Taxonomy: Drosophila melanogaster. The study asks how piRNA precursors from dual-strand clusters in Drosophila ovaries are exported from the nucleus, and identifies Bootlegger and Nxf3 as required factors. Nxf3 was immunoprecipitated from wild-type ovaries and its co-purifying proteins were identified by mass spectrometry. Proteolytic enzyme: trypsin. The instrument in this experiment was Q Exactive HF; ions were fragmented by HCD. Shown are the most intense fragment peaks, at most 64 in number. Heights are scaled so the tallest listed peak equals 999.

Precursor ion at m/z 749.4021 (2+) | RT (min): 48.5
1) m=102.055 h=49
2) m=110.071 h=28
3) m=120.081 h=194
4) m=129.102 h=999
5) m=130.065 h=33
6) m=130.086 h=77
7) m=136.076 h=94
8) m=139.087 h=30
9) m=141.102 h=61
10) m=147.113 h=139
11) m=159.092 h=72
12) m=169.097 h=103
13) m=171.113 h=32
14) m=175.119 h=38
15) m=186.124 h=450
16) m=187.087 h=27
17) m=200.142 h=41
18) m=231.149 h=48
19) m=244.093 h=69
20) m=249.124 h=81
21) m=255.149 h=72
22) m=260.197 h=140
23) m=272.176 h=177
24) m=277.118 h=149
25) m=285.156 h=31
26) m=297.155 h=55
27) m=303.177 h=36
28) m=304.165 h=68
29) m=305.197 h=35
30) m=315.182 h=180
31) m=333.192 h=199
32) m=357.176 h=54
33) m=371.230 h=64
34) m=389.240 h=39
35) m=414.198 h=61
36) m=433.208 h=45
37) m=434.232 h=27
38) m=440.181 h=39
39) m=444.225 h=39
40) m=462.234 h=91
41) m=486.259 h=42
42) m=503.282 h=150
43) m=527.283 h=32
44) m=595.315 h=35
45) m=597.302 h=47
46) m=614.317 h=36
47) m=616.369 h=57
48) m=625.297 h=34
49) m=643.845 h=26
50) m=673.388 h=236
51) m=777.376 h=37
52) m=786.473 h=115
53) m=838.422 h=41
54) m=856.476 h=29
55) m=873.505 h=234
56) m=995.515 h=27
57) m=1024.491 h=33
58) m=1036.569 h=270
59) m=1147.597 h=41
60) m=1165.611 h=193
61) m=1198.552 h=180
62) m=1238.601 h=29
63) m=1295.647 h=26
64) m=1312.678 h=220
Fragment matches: 147.113 (y1+ +K), 260.197 (y2+ +L), 389.240 (y3+ +E), 503.282 (y4+ +N), 616.369 (y5+ +L), 673.388 (y6+ +G), 786.473 (y7+ +L), 873.505 (y8+ +S), 1036.569 (y9+ +Y), 1165.611 (y10+ +E), 1312.678 (y11+ +F), 186.124 (b2+ +GK), 333.192 (b3+ +F), 462.234 (b4+ +E), 625.297 (b5+ +Y), 995.515 (b9+), 1238.601 (b11+ +NE), 129.102 (y1-H2O+), 130.086 (y1-NH3+), 371.230 (y3-H2O+), 486.259 (y4-NH3+), 856.476 (y8-NH3+), 1147.597 (y10-H2O+), 1295.647 (y11-NH3+), 169.097 (b2-NH3+), 315.182 (b3-H2O+), 444.225 (b4-H2O+), 433.208 (b8-NH3++), 305.197 (a3+), 597.302 (a5+), 171.113 (LG internal), 244.093 (NE internal), 249.124 (FE-CO internal), 277.118 (FE internal), 285.156 (GLN internal), 357.176 (LNE internal), 414.198 (GLNE internal), 440.181 (FEY internal), 102.055 (immonium E), 120.081 (immonium F), 136.076 (immonium Y)
Suggested sequence: GKFEYSLGLNELK 99%
Modified residues: none
Precursor mass error: +1.4 ppm
Matched intensity: 81%
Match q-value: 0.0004
Protein match: MIP17260p (Prip, D3DMU9)
Position in protein: 2-14
Species: Drosophila melanogaster
Residues the ladder does not order: G1-K2